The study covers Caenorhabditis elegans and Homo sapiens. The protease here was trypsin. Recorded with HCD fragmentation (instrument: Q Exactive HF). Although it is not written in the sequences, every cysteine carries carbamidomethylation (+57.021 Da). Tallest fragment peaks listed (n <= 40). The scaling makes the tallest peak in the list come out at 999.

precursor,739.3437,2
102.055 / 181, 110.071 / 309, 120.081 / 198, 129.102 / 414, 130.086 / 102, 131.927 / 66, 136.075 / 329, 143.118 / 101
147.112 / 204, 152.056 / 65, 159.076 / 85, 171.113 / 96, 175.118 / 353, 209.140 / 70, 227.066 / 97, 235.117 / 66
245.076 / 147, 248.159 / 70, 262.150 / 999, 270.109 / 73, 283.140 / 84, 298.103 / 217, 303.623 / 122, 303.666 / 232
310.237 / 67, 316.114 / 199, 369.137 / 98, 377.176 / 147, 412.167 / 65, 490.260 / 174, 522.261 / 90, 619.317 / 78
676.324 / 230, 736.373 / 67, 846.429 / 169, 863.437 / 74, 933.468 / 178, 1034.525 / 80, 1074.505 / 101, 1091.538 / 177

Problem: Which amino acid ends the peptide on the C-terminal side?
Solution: R, that is, arginine.

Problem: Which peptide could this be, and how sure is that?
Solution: EDAAGTSGLGELN[+0.9840]SR [99%]

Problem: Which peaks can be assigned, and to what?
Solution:
mz,ion
262.15,y2
175.12,y1
676.32,y6
298.10,b3-H2O
316.11,b3
102.06,a1
933.47,y9
1091.54,y11
490.26,y4
846.43,y8
377.18,y3
245.08,b2
143.12,internal GL-CO
1074.51,y11-NH3
369.14,b4-H2O
227.07,b2-H2O
171.11,internal GL
159.08,internal GT

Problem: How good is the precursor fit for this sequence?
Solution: The theoretical value, m/z 739.3419, yields a relative error of +2.4 ppm.

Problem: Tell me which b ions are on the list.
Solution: b2 and b3.

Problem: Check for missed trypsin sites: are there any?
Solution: There are none.

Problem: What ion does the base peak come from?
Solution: That's y2 at m/z 262.150, in other words the last 2 residues (SR), charge 1+.